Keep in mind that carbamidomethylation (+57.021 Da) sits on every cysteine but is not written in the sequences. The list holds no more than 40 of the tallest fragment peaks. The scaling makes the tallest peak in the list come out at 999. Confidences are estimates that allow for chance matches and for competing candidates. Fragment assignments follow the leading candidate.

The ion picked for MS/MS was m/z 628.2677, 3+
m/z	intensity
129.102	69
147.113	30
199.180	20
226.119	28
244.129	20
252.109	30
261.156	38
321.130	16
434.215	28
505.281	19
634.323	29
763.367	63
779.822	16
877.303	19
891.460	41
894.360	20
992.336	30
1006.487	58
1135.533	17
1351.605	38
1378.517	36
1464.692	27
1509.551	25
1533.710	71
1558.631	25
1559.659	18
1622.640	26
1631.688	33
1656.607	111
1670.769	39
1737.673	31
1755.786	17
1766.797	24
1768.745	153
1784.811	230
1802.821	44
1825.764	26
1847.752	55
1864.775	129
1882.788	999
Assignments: 147.113 y1 +K; 261.156 y2 +N; 505.281 y4 +ML; 634.323 y5 +E; 763.367 y6 +E; 891.460 y7 +K; 1006.487 y8 +D; 1135.533 y9 +E; 1351.605 y11 +SE; 1464.692 y12 +L; 1631.688 y13 +S[Phospho]; 1768.745 y14 +H; 1825.764 y15 +G; 252.109 b3 +GGH; 877.303 b8; 992.336 b9 +D; 1378.517 b12 +KEE; 1509.551 b13 +M; 1622.640 b14 +L; 129.102 y1-H2O; 244.129 y2-NH3; 1533.710 y13-H3PO4; 1670.769 y14-H3PO4; 321.130 b4-H3PO4; 434.215 b5-H3PO4; 894.360 b9-H3PO4; 1882.788 parent
Proposed peptide: GGHS[Phospho]LSEEDKEEMLNK
Match probability: 98%
Alternative assignments: n/a
Molecular formula: C73H120N21O33PS; Theoretical neutral mass: 1881.7816 Da; Precursor mass error: -0.2 ppm; Bond coverage: 14 of 15; Protein: Uncharacterized protein (A0A913YL53); Residues: 52-67; Organism: Exaiptasia diaphana; Neutral mass: 1881.781 Da

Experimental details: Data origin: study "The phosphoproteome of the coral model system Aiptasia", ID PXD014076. Sampled organism(s): Exaiptasia diaphana. Proteolytic enzyme: trypsin. Fragments with a clear isotope pattern were recalculated as singly charged ions.